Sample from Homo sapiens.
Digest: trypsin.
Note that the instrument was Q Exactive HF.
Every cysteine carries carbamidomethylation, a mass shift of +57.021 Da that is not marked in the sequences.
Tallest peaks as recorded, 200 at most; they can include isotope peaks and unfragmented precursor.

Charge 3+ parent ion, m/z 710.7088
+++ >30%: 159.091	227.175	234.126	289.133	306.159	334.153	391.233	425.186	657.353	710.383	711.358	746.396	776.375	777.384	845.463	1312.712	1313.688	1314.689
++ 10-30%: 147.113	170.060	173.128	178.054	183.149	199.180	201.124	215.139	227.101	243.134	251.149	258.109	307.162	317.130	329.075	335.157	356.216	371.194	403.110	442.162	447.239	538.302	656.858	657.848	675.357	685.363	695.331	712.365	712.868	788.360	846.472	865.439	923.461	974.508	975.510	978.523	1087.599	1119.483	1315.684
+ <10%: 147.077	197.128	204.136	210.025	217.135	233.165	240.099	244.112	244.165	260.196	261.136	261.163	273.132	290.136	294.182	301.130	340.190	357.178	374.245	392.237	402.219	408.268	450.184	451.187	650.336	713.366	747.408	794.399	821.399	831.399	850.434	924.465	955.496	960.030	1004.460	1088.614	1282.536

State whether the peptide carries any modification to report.
Yes, the peptide bears deamidation on Q10.

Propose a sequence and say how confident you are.
WFLLEQPEIQ(+0.98)VAHFPFK (99%)

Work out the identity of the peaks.
147.113: y1+ | 159.091: W immonium | 199.180: LL-CO internal | 215.139: LE-CO internal | 227.101: PE internal | 227.175: LL internal | 240.099: EQ-H2O internal | 243.134: LE internal | 258.109: EQ internal | 294.182: y2+ | 306.159: a2+ | 307.162: a2+ 13C | 334.153: b2+ | 335.157: b2+ 13C | 356.216: LLE internal | 371.194: LEQ internal | 374.245: FLL internal | 391.233: y3+ | 392.237: y3+ 13C | 447.239: b3+ | 538.302: y4+ | 657.353: y11++ | 657.848: y11++ 13C | 675.357: y5+ | 712.868: y12-NH3++ | 713.366: y12-NH3++ 13C | 746.396: y6+ | 845.463: y7+ | 846.472: y7+ 13C | 974.508: y8+ | 975.510: y8+ 13C | 1087.599: y9+ | 1313.688: y11+ | 1314.689: y11+ 13C | 1315.684: y11+ 13C2

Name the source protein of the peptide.
Alpha-2-antiplasmin (SERPINF2, P08697), residues 277 to 293.

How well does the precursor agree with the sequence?
Theory gives m/z 710.7068; the error is then +2.8 ppm.

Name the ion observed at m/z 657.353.
Ion y11++ is the peak at m/z 657.353: the last 11 residues (PEIQVAHFPFK), charge 2+.